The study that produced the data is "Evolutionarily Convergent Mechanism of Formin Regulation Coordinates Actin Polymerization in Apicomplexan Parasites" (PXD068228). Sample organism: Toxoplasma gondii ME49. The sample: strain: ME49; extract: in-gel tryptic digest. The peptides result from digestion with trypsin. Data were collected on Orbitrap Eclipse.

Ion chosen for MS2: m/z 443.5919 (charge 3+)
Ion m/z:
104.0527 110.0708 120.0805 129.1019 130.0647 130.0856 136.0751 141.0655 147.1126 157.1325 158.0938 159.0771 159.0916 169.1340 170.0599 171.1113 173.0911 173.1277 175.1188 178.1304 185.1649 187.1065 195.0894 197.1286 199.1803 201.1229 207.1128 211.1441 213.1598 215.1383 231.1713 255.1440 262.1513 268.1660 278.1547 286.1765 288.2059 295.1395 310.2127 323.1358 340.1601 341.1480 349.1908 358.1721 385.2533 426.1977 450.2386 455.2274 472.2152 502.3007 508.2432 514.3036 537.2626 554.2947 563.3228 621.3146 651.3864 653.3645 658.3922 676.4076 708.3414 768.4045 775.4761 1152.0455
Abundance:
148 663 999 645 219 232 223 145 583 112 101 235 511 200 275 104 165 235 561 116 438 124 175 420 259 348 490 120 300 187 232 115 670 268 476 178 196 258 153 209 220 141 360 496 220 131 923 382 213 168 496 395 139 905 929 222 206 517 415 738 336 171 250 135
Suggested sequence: KNDPVVIITAMK
Probability: 99%
PTMs: none
Chemical formula: C59H105N15O17S
Theoretical neutral mass: 1327.7534 Da
Cleavages seen: 9 of 11
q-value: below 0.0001
Organism: Toxoplasma gondii
Neutral mass: 1327.754 Da
Order taken from the database: K1-D3
Identified fragments:
- imm(M), 104.0527
- y1-H2O, 129.1019
- y1-NH3, 130.0856
- y1, 147.1126
- internal-ITA-H2O, 268.1660
- y2, 278.1547
- internal-ITA, 286.1765
- b3-H2O, 340.1601
- b3-NH3, 341.1480
- y3, 349.1908
- b3, 358.1721
- internal-NDPV, 426.1977
- y4, 450.2386
- b4, 455.2274
- b5-NH3, 537.2626
- b5, 554.2947
- y5, 563.3228
- b6, 653.3645
- y6-H2O, 658.3922
- y6, 676.4076
- y7, 775.4761